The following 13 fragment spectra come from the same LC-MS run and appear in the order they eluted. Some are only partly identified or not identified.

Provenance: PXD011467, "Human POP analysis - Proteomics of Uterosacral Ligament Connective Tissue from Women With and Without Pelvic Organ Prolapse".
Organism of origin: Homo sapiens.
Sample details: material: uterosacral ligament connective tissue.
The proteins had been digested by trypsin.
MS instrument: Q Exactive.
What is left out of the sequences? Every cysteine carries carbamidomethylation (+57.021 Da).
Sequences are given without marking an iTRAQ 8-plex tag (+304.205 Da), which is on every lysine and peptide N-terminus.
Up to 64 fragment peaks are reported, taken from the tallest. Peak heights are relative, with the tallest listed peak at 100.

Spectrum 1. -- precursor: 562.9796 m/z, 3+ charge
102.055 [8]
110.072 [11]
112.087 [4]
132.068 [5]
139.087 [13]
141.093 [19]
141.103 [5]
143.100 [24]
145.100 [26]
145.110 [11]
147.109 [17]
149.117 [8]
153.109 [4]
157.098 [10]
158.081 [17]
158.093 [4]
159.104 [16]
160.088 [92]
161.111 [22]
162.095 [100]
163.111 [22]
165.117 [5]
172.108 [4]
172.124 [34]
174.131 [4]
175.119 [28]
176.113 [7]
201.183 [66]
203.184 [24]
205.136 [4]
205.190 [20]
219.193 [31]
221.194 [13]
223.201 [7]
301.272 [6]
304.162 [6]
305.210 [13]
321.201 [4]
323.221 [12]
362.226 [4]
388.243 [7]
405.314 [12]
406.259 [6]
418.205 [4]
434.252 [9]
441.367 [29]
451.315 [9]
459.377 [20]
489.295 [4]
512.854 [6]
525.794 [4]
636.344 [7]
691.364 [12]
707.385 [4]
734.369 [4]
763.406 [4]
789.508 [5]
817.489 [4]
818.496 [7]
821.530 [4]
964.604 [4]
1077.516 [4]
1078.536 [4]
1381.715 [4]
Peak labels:
y1 175.119
y2 304.162
y3 418.205
y6(2+) 525.794
b1 406.259
b3 636.344
b4 707.385
y1-NH3 158.093
b2-H2O 489.295
imm(E) 102.055
imm(R-NH3) 112.087
cleaved tag 305.210
Likeliest peptide: TTEAEKNER isolated at M+1
Certainty: 0.90
Explained intensity: 10%
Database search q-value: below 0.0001
Measured neutral mass: 1685.917 Da (M+1 peak)

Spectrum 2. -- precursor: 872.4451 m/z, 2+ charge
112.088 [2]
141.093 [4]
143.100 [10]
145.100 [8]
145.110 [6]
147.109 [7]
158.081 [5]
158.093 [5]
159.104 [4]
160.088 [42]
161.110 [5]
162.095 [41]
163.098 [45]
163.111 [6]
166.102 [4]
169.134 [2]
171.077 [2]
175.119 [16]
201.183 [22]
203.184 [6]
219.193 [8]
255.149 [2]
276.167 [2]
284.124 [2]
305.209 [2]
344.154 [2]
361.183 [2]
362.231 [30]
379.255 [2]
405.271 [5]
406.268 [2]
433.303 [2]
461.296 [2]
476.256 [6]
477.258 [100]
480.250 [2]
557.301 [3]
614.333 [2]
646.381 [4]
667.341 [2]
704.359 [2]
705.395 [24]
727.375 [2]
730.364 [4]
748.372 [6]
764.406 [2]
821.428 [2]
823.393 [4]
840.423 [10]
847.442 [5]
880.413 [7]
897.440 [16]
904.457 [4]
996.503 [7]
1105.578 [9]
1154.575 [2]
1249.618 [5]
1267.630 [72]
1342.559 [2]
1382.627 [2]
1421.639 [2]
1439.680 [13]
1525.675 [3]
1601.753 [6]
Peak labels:
y1 175.119
y3 361.183
y5 557.301
y6 614.333
y7 727.375
y8 840.423
y9 897.440
y10 996.503
y12 1154.575
y13 1267.630
b1 362.231
b2 477.258
b5 748.372
b6 847.442
b7 904.457
y1-NH3 158.093
y3-NH3 344.154
y8-NH3 823.393
y9-NH3 880.413
y13-H2O 1249.618
b5-H2O 730.364
int P(+15.99)G 171.077
int GP(+15.99)P(+15.99) 284.124
imm(R-NH3) 112.088
cleaved tag 305.209
Likeliest peptide: GDP(+15.99)GTVGP(+15.99)P(+15.99)GPVGER
Certainty: 0.90
Error: +0.8 ppm
Explained intensity: 49%
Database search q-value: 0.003
Measured neutral mass: 1742.876 Da

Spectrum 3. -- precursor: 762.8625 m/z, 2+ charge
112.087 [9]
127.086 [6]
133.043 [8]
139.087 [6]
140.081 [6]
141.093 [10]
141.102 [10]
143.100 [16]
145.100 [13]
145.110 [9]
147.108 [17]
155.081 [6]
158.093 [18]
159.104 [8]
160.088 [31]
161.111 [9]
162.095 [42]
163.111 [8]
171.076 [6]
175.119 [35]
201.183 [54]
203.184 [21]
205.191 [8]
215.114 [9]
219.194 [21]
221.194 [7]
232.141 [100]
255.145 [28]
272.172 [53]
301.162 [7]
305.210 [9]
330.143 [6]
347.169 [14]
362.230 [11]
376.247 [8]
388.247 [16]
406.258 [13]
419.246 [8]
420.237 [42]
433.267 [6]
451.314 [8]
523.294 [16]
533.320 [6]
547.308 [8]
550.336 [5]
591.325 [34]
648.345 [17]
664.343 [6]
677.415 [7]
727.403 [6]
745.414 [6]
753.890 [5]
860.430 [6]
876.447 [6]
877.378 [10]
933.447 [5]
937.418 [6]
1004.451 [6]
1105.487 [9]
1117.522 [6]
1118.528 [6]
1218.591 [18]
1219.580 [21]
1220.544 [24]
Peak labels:
y1 175.119
y2 232.141
y3 347.169
y7 877.378
y9 1105.487
b1 420.237
b2 533.320
b3 648.345
b5 937.418
y1-NH3 158.093
y2-NH3 215.114
imm(R-NH3) 112.087
imm(C(cam)) 133.043
cleaved tag 305.210
Likeliest peptide: DIDECLQN(+0.98)GR
Certainty: 0.99
Error: -5.8 ppm
Explained intensity: 30%
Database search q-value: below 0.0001
Measured neutral mass: 1523.710 Da

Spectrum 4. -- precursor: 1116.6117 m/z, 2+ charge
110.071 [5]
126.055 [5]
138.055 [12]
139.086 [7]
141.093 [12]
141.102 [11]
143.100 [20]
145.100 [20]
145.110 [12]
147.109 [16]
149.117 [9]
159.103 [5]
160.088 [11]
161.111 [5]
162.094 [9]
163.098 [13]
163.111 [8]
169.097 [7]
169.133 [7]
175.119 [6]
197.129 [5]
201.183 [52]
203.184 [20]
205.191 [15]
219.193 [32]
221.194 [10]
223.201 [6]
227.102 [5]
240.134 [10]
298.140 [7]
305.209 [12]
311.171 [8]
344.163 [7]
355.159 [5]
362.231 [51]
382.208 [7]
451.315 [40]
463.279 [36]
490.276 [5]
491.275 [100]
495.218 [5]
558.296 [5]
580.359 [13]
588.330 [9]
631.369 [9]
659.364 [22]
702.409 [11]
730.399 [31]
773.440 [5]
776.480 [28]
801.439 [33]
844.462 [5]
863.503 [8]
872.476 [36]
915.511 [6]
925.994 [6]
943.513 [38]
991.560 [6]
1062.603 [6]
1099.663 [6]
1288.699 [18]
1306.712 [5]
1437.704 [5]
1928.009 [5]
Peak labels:
y1 451.315
y2 580.359
y4 776.480
y5 863.503
y7 991.560
y8 1062.603
y10 1288.699
b1 362.231
b2 491.275
b3 588.330
b4 659.364
b5 730.399
b6 801.439
b7 872.476
b8 943.513
b14-H2O 1437.704
a2 463.279
a4 631.369
a5 702.409
a6 773.440
a8 915.511
int PA-CO 141.102
int PA 169.097
int PV-CO 169.133
int PV 197.129
int EP 227.102
int PAA 240.134
int EPA 298.140
int PAAA 311.171
int PEAG 355.159
int PAAAA 382.208
cleaved tag 305.209
Likeliest peptide: GEPAAAAAPEAGASPVEK isolated at M+1
Certainty: 0.99
Explained intensity: 62%
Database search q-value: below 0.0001
Measured neutral mass: 2231.209 Da (M+1 peak)

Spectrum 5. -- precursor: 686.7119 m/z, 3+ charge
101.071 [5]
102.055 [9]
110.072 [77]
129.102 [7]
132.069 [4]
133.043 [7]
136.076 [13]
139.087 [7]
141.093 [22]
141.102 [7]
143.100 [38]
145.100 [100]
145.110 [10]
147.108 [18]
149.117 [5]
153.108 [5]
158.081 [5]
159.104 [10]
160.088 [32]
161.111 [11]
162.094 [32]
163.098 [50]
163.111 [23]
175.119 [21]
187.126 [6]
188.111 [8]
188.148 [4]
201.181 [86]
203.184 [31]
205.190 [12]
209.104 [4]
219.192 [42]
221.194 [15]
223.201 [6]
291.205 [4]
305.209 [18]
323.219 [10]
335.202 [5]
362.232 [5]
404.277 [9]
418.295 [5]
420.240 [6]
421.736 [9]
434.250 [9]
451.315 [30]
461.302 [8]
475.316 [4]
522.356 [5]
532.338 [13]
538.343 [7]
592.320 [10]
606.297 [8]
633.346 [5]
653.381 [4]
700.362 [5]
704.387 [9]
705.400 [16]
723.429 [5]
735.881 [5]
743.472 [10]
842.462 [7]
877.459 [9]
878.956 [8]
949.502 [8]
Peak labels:
y1 451.315
y2 522.356
y4 723.429
b3 592.320
b4 705.400
b5 842.462
b5(2+) 421.736
imm(E) 102.055
imm(H) 110.072
cleaved tag 305.209
Likeliest peptide: SAELHVAHWNSAK
Certainty: 0.55
Not ruled out: something else (confidence 0.45)
Measured neutral mass: 2057.114 Da

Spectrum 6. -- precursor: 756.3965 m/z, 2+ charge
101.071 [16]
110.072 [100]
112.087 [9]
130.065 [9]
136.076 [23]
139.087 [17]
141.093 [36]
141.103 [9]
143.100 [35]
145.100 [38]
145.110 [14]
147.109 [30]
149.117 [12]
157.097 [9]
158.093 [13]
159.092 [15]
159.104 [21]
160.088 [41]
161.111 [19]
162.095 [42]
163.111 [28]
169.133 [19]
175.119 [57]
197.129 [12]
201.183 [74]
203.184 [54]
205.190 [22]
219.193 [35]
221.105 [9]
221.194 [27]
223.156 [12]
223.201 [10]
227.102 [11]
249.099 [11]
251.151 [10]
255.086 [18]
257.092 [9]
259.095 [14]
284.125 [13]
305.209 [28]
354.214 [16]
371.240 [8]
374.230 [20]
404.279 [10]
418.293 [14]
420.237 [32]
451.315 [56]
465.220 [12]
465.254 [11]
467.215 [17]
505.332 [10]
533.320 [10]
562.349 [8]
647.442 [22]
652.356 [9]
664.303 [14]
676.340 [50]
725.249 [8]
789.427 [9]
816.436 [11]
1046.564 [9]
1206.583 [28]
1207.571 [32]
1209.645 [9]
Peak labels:
y1 175.119
y3 371.240
y7 816.436
y9 1046.564
y1-NH3 158.093
y3-NH3 354.214
imm(R-NH3) 112.087
imm(W) 159.092
Likeliest peptide: CMVTAWSPVR isolated at M+1
Certainty: 0.50
Not ruled out: something else (confidence 0.50)
Measured neutral mass: 1510.778 Da (M+1 peak)

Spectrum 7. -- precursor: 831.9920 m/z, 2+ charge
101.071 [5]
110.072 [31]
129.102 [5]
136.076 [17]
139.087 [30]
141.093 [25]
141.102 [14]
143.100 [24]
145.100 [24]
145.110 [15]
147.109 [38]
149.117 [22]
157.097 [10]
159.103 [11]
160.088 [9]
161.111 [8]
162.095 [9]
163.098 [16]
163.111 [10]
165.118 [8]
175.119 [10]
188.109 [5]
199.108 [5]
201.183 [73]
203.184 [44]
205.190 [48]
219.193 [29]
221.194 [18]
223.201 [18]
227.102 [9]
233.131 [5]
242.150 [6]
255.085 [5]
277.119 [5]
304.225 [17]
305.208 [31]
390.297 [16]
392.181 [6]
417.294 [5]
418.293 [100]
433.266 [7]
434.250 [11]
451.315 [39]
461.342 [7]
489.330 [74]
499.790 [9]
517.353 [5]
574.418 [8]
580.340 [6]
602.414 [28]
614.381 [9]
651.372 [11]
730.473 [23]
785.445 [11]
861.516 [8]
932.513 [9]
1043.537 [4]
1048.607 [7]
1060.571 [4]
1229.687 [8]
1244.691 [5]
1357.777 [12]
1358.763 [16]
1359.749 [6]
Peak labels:
y1 451.315
y2 614.381
y4 785.445
y5 932.513
y6 1060.571
y8 1244.691
b1 418.293
b2 489.330
b3 602.414
b4 730.473
b7 1048.607
y6-NH3 1043.537
a1 390.297
a2 461.342
a3 574.418
imm(Q) 101.071
imm(Y) 136.076
Likeliest peptide: LAIQFGNYK isolated at M+1
Certainty: 0.99
Explained intensity: 33%
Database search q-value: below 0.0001
Measured neutral mass: 1661.969 Da (M+1 peak)

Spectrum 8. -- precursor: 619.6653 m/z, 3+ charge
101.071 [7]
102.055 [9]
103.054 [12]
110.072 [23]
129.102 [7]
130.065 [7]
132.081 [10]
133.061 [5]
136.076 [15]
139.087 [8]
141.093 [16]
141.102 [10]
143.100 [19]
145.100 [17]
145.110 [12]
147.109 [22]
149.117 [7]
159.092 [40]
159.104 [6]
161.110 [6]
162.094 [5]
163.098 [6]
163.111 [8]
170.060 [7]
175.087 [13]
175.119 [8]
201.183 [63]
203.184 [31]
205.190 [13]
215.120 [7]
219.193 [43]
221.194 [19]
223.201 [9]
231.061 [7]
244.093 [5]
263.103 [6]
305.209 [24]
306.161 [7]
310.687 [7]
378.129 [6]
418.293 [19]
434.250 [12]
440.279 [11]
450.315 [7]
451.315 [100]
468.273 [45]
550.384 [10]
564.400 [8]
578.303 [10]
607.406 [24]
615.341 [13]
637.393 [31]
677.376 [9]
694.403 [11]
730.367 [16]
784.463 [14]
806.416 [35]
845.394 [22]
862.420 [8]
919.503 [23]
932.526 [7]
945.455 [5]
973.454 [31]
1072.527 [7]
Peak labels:
y1 451.315
y2 637.393
y3 784.463
b1 468.273
b2 615.341
b3 730.367
b4 845.394
b5 973.454
b6 1072.527
y2-NH3(2+) 310.687
a1 440.279
a5 945.455
int FDD 378.129
imm(Q) 101.071
imm(Y) 136.076
imm(W) 159.092
cleaved tag 305.209
Likeliest peptide: YFDDQVFWK isolated at M+1
Certainty: 0.99
Explained intensity: 38%
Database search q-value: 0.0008
Measured neutral mass: 1855.974 Da (M+1 peak)

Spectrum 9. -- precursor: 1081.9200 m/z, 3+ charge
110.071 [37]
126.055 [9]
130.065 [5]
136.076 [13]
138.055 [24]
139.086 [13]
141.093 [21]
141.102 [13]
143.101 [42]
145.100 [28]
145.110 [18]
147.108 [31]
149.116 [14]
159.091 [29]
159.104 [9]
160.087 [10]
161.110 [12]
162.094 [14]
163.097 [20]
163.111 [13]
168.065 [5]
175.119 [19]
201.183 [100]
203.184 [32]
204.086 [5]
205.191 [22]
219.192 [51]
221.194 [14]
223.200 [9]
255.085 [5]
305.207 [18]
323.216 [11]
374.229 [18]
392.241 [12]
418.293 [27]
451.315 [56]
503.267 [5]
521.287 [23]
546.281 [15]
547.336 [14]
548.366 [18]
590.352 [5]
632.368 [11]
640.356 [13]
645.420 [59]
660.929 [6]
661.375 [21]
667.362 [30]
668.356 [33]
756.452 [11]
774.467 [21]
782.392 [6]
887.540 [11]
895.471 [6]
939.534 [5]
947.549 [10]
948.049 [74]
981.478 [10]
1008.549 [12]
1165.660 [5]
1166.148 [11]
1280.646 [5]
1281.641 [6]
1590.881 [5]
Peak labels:
y1 451.315
y2 548.366
y3 645.420
y3(2+) 323.216
y4 774.467
b1 392.241
b2 521.287
b3 668.356
b6 981.478
b8 1280.646
y4-H2O 756.452
y14-H2O(2+) 1166.148
b2-H2O 503.267
a3 640.356
imm(W) 159.091
b8 iso1 1281.641
Likeliest peptide: SEFPESWLWNVEDLKEPPK isolated at M+1
Certainty: 0.95
Explained intensity: 26%
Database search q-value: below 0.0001
Measured neutral mass: 3242.738 Da (M+1 peak)

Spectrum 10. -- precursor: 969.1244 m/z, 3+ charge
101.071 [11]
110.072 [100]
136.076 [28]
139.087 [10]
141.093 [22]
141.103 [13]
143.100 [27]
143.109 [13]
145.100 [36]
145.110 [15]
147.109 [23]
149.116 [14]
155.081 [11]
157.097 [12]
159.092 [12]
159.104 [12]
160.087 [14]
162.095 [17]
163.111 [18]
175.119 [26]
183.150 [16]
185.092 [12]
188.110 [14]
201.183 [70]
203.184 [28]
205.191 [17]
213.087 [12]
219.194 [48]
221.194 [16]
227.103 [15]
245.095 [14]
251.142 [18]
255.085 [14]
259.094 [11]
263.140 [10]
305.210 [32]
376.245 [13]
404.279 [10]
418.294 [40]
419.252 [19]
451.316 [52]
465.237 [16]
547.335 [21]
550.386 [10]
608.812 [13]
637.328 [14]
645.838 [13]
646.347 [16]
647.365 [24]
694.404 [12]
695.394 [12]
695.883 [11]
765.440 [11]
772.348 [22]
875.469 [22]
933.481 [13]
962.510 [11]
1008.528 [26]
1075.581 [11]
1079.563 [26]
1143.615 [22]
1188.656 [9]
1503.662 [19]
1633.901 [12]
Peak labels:
y1 175.119
y6 772.348
y13 1503.662
b1 418.294
b2 547.335
b3 694.404
b4 765.440
b6 1008.528
b7 1079.563
b8(2+) 608.812
b9(2+) 637.328
imm(Q) 101.071
imm(H) 110.072
cleaved tag 305.210
Likeliest peptide: LEFAQDAHGQPDVSAFDFTSMMR isolated at M+1
Certainty: 0.98
Explained intensity: 29%
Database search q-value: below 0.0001
Measured neutral mass: 2904.351 Da (M+1 peak)

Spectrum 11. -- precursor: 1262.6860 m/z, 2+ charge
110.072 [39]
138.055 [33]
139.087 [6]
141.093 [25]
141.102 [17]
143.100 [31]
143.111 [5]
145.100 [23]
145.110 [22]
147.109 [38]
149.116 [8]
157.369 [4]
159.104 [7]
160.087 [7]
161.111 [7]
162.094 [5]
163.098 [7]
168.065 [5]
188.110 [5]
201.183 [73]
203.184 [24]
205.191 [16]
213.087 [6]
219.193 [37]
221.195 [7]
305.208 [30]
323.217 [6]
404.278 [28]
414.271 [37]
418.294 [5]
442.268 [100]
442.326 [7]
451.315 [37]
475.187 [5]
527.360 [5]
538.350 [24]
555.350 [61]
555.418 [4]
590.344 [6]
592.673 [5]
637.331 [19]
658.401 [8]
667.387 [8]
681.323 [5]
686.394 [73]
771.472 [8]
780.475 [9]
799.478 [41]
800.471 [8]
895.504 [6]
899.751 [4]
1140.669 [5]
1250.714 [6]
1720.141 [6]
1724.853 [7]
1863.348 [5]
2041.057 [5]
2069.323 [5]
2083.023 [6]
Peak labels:
y1 451.315
y2 538.350
y3 667.387
y4 780.475
y5 895.504
y8 1250.714
b1 442.268
b2 555.350
b3 686.394
b4 799.478
b8(2+) 637.331
a1 414.271
a2 527.360
a3 658.401
int PD 213.087
imm(H) 110.072
Likeliest peptide: HLMLPDFDLLEDIESK isolated at M+1
Certainty: 0.99
Explained intensity: 46%
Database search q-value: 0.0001
Measured neutral mass: 2523.357 Da (M+1 peak)

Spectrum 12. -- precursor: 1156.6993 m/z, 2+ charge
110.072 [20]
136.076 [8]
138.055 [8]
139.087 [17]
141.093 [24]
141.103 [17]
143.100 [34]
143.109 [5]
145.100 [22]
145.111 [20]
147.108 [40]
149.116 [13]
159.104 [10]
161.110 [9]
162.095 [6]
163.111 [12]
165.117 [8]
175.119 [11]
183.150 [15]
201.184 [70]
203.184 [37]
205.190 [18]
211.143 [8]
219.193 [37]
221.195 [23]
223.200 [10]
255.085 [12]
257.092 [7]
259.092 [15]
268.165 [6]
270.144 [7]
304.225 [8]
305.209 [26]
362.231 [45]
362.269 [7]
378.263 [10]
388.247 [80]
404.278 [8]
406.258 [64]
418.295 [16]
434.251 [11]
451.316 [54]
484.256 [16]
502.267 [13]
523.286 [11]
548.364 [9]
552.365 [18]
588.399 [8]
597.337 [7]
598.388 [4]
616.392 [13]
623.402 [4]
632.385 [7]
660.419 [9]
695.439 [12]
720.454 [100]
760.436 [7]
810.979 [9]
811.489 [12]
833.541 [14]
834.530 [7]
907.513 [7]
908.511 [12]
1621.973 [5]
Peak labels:
y1 451.316
y2 552.365
y3 623.402
y4 720.454
y5 833.541
b1 406.258
b3 616.392
b5 760.436
b6 907.513
y13-NH3(2+) 810.979
b3-H2O 598.388
a1 378.263
a3 588.399
int PIG 268.165
int PAT 270.144
int PIGSF 502.267
cleaved tag 305.209
b6 iso1 908.511
Likeliest peptide: TPIGSFLGSLSLLPATK isolated at M+2
Certainty: 0.99
Explained intensity: 32%
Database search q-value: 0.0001
Measured neutral mass: 2311.384 Da (M+2 peak)

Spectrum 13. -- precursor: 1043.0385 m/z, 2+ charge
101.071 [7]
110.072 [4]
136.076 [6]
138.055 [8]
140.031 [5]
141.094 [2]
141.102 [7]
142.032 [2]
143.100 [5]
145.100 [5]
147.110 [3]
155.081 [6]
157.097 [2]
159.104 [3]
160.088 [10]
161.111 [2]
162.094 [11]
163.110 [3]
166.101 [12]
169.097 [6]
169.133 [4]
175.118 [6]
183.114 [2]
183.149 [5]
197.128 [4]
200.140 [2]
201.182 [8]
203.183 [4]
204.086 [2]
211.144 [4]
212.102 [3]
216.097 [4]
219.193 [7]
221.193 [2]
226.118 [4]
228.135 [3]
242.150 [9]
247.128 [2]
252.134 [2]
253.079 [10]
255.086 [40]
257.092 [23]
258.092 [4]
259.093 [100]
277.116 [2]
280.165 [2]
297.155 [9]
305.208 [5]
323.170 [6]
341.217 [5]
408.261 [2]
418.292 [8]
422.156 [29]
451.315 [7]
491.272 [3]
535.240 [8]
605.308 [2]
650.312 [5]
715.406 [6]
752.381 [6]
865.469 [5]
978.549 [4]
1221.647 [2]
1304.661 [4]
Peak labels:
y6 650.312
b2 491.272
b3 605.308
b4 752.381
b5 865.469
b6 978.549
b8 1221.647
y5-H2O 535.240
b9-H2O 1304.661
imm(Q) 101.071
cleaved tag 305.208
Likeliest peptide: ADNFLLENTLPAQSTF
Certainty: 0.75
Not ruled out: something else (confidence 0.25)
Measured neutral mass: 2084.062 Da